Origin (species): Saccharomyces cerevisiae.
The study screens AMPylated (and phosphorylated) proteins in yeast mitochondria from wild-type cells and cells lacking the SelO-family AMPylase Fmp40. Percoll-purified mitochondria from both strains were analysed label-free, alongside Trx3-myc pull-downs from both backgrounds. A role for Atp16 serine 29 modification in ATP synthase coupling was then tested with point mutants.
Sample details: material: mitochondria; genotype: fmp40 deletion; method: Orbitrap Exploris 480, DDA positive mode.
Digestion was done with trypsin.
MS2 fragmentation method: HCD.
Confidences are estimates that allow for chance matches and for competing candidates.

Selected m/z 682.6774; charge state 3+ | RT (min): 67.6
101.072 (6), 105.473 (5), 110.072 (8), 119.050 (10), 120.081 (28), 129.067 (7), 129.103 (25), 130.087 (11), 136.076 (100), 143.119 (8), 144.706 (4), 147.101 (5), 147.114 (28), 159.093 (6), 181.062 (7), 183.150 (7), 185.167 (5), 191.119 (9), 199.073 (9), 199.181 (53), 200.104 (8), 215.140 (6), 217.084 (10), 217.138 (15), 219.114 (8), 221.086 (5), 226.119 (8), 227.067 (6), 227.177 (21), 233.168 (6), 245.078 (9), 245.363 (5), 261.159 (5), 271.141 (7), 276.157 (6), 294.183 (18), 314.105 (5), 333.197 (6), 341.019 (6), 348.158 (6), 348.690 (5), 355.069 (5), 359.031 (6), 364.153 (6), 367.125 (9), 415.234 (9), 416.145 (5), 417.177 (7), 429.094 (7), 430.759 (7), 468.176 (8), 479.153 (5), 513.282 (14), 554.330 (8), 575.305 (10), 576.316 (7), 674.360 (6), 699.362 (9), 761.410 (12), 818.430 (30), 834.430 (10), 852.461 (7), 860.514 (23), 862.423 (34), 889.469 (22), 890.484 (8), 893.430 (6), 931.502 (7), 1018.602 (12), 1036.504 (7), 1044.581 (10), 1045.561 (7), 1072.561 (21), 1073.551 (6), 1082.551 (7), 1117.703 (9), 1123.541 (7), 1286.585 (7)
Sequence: LIAFESVYSM(+15.99)AGSVADIEK, probability 0.99
Modified residues: oxidation on M10
Formula: C91H144N20O31S
Mass error: +3.7 ppm
Intensity explained: 42%
Cleavages seen: 10 of 18
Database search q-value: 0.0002
Measured neutral mass: 2045.010 Da
Stretches of unproven order: A3-V7, S13-V14, A15-I17
What each peak is:
147.114: y1
276.157: y2
575.305: y5
761.410: y7
818.430: y8
889.469: y9
1036.504: y10
1123.541: y11
1286.585: y12
227.177: b2
129.103: y1-H2O
130.087: y1-NH3
199.181: a2
348.158: int(AFE)
364.153: int(FES)
120.081: imm. F
136.076: imm. Y